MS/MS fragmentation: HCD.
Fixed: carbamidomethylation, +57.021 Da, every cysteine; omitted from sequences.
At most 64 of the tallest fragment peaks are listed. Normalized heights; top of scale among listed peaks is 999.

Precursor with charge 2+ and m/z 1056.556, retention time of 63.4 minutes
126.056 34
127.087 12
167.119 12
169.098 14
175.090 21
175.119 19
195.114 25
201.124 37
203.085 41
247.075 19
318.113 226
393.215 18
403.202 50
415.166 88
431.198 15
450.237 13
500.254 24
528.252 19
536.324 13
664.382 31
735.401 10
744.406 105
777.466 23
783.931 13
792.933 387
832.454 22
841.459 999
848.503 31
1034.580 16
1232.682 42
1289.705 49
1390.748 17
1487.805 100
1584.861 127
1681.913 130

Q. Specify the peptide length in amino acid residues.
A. The peptide is 20 residues long.

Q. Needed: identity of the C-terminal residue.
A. Arginine, written R.

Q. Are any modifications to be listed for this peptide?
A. No modifications to list.

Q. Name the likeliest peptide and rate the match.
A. AMDIPPPTGPTWALGATFIR
Reliability: 0.99

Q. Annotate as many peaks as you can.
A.
- 841.459: y16++
- 792.933: y15++
- 318.113: b3+
- 1681.913: y16+
- 1584.861: y15+
- 744.406: y14++
- 1487.805: y14+
- 403.202: a4+
- 1289.705: y12+
- 1232.682: y11+
- 203.085: b2+
- 848.503: y8+
- 664.382: y6+
- 195.114: internal-PP
- 500.254: a5+
- 777.466: y7+
- 832.454: y16-H2O++
- 175.090: a2+
- 247.075: internal-MD
- 175.119: y1+
- 528.252: b5+
- 393.215: internal-PPPT
- 1390.748: y13+
- 1034.580: y9+
- 431.198: b4+
- 783.931: y15-H2O++
- 536.324: y4+
- 450.237: internal-PPPTG
- 167.119: internal-PP-CO
- 735.401: y14-H2O++

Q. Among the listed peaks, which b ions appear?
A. b2, b3, b4 and b5.